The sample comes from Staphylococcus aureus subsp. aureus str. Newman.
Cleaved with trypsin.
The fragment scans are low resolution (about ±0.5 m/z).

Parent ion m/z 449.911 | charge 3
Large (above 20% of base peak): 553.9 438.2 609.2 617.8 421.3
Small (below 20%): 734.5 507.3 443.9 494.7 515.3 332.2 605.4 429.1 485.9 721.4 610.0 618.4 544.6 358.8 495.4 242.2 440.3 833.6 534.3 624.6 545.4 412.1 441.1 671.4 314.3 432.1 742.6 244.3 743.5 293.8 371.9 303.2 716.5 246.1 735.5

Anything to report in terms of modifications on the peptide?
The answer is yes: carbamidomethylation on C3 and a heavy SILAC label on K11.

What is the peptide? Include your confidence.
1) IQC[+57.0215]IVEAEHLK[+8.0142], probability 99%

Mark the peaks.
534.3 [y4+]; 605.4 [y5+]; 303.2 [y5++]; 734.5 [y6+]; 833.6 [y7+]; 553.9 [y9++]; 617.8 [y10++]; 242.2 [b2+]; 515.3 [b4+]; 358.8 [y6-H2O++]; 443.9 [precursor-H2O+++]; 735.5 [y6+ iso1]